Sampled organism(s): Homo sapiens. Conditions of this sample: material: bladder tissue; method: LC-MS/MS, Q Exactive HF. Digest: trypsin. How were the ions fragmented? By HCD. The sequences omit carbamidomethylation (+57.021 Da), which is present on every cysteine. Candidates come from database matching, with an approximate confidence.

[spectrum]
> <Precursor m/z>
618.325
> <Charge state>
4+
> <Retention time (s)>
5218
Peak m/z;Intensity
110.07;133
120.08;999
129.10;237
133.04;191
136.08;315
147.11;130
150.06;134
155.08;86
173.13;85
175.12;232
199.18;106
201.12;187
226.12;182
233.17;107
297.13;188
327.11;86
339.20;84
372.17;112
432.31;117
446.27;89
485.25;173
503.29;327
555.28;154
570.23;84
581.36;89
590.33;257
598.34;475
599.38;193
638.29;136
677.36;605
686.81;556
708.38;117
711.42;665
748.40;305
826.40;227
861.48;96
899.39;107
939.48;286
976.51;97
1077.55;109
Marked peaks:
110.07  Imm-H
133.04  Imm-C(cam)
136.08  Imm-Y
155.08  int PG
173.13  int SL-CO
175.12  y1
201.12  int SL
226.12  int PGA
339.20  int PGAL
372.17  b3
446.27  y4
485.25  b4
503.29  y5
555.28  int PGALTD
570.23  int PSCPGA
590.33  y6
598.34  b5
677.36  y7
708.38  y15++
711.42  b6
748.40  y8
861.48  y9
976.51  y10
1077.55  y11
Best candidate: YHALLIPSCPGALTDLASSGSLAR, probability 0.99
Modified residues: only the fixed ones; Calculated mass: 2469.2686 Da; Backbone bonds with an ion: 14 of 23; Protein's organism: Homo sapiens; Order not fixed by the main ion series: Y1-A3, P7-C9, P10-L13, S21-A23